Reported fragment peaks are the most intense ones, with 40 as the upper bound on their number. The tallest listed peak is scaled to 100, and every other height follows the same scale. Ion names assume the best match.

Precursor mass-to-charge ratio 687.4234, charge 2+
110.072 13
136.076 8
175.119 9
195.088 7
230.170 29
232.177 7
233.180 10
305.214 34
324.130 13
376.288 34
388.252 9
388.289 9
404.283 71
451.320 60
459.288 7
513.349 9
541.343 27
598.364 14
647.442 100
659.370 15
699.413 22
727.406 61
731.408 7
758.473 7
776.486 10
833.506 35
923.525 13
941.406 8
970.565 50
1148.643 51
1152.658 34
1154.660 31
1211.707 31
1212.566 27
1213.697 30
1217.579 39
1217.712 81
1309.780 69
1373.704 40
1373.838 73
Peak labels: 451.320 = y1, 647.442 = y3, 776.486 = y4, 833.506 = y5, 970.565 = y6, 404.283 = b1, 541.343 = b2, 598.364 = b3, 727.406 = b4, 923.525 = b6, 758.473 = y4-18, 376.288 = a1, 513.349 = a2, 699.413 = a4, 1373.838 = precursor, 195.088 = internal HG, 324.130 = internal HGE, 110.072 = imm. H, 305.214 = intact tag
Putative peptide: [TMTpro]-VHGEPVK[TMTpro] (almost certain)
Mods: a TMTpro tag on the N-terminus and a TMTpro tag on K7
Chemical formula: C50[13C]14H106N12[15N]4O16
Calculated mass: 1372.8324 Da
Bond coverage: 5 of 6
Protein's organism: Homo sapiens
Measured neutral mass: 1372.832 Da
Stretches of unproven order: P5-V6

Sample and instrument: The origin of the sample is Homo sapiens. The proteins had been digested by trypsin. Acquisition was done on Q Exactive HF-X. Processing: isotope clusters collapsed and converted to charge 1; other peaks left as measured.